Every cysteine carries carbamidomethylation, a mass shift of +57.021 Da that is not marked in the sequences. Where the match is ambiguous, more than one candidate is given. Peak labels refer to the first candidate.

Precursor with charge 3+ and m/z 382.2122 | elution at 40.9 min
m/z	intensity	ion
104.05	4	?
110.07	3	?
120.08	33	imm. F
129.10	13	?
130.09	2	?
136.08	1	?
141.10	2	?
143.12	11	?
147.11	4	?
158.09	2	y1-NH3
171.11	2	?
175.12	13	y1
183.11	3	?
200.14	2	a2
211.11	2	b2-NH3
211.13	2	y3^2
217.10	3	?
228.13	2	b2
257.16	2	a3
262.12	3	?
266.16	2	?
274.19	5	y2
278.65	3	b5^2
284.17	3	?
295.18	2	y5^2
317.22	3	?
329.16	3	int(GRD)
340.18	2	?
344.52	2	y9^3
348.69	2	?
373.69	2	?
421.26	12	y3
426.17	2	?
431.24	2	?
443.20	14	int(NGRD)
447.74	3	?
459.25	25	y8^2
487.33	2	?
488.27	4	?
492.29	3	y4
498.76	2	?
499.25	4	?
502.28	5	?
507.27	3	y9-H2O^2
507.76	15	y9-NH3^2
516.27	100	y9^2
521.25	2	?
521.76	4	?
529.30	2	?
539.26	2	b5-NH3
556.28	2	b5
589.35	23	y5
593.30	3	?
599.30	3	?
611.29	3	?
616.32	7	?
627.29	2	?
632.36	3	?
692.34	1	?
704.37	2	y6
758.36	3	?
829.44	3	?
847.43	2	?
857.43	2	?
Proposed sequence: INGRDPAFVR
Certainty: 99%
Mods: none | Chemical formula: C50H81N17O14 | Monoisotopic mass: 1143.6149 Da | Share of listed intensity explained: 68% | Bond coverage: 8 of 9 | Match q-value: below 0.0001 | Source protein: Transcription termination factor Rho (rho, A0A412YG08) | Taxon: Bacteroides intestinalis | Residues whose order the peaks leave open: G3-R4

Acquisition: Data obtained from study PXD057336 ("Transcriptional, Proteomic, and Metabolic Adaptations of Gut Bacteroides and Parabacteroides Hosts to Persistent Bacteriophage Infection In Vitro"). Protein cleavage by trypsin. These are HCD spectra acquired on Orbitrap Exploris 480.